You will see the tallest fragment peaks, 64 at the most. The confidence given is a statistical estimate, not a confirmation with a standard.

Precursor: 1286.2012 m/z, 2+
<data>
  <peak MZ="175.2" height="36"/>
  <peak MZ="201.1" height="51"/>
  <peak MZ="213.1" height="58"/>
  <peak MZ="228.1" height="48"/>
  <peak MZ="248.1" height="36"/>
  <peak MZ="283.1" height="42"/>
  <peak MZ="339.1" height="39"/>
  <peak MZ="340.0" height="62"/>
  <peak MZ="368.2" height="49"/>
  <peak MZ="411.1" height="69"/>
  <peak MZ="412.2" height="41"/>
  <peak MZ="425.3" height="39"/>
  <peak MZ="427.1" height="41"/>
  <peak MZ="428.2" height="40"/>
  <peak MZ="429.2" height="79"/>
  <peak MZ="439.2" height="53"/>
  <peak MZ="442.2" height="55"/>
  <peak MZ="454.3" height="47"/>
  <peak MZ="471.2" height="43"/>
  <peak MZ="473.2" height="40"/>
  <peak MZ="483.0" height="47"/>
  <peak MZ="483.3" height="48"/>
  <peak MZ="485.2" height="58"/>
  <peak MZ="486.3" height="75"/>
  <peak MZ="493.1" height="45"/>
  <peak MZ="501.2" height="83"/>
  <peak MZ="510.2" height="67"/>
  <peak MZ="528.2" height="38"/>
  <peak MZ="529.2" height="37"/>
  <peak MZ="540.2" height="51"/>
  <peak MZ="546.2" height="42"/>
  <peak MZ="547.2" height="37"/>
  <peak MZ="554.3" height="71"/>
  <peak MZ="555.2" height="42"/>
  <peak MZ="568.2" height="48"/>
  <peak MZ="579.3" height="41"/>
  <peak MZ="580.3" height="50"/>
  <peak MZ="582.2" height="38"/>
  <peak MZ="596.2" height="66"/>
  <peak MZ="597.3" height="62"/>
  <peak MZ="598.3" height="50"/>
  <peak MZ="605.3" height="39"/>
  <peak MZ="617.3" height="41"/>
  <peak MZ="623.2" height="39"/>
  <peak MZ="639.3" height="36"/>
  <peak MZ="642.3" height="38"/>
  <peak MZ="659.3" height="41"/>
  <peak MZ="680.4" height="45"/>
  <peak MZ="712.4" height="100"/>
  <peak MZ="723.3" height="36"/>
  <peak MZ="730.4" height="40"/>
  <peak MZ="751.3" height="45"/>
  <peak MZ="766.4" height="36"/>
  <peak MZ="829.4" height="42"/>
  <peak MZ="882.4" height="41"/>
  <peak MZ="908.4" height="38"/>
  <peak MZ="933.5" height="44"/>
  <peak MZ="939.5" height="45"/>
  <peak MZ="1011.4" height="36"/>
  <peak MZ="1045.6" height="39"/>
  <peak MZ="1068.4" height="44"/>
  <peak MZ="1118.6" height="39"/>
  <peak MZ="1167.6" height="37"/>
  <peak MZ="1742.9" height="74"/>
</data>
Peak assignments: y_2 (248.1); y_15++ (723.3); y_18 (1742.9); b_6 (546.2); b_7 (659.3); b_9 (829.4); b_3-H2O (228.1); b_5-H2O (429.2); b_6-H2O (528.2); b_7-NH3 (642.3); b_10-H2O (908.4)
Peptide: TGSNSVLVAPVTLGEDVTVAAGSVVTK 0.55; anything else 0.45
Measured neutral mass: 2570.388 Da

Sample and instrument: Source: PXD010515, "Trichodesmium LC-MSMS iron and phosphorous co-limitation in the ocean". The specimen is from Trichodesmium erythraeum IMS101. Recorded for this sample: strain: IMS101. Proteins were cut into peptides with trypsin. The instrument in this experiment was Orbitrap Fusion. MS2 resolution: low (0.5 m/z tolerance).